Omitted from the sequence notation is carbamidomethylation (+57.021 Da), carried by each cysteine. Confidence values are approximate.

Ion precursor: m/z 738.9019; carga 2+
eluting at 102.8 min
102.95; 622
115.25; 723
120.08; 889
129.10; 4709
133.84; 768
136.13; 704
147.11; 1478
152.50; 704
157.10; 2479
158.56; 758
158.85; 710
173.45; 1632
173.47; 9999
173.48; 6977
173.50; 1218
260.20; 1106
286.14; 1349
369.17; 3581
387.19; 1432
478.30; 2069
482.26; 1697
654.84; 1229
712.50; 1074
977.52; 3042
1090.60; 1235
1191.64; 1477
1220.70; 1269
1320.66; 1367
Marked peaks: {"147.11": "y1 +K", "260.20": "y2 +L", "478.30": "y4 +AF", "977.52": "y8", "1090.60": "y9 +L", "1191.64": "y10 +T", "157.10": "b1 +(+43.01)-I", "286.14": "b2 +E", "387.19": "b3 +T", "369.17": "b3-H2O", "482.26": "b4-H2O", "129.10": "a1", "120.08": "imm F"}
Leading candidate: (+43.01)-IETLQEEIAFLK
Reliability: 85%
Close rivals: nothing close
Elemental formula: C67H109N15O22; Share of listed intensity explained: 47%; Backbone bonds with an ion: 7 of 11; Observed mass: 1475.789 Da; Residues whose order the peaks leave open: Q5-I8, A9-F10

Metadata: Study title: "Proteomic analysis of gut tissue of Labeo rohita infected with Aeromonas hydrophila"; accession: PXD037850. This one is from Labeo rohita. The sample: material: intestine tissue; treatment: vehicle (PBS injection); time: 48 hours post infection. Enzymatic digestion was performed using trypsin. Data were collected with HCD fragmentation on Orbitrap Fusion.